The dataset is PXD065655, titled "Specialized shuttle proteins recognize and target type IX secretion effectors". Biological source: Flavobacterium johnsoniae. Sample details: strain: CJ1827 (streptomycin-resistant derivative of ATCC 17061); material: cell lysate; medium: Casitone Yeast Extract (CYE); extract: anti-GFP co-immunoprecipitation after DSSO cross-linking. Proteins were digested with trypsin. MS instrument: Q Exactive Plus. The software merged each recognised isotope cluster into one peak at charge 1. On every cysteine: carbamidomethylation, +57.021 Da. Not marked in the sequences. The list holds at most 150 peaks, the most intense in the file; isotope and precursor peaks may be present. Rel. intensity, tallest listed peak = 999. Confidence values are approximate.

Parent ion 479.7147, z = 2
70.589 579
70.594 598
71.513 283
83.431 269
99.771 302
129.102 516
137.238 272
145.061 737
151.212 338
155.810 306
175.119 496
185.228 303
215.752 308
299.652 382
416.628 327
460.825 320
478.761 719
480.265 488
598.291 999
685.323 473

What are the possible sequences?
SGESPNPDR [0.99]

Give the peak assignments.
145.061 b2
175.119 y1
299.652 y5 2+
598.291 y5
685.323 y6

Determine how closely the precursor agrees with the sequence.
Taking 479.7149 as the calculated m/z, the error equals -0.4 ppm.

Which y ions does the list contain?
y1, y5 and y6.

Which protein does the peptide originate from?
RNA polymerase primary sigma factor (rpoD, Q5ICN4), residues 200 to 208.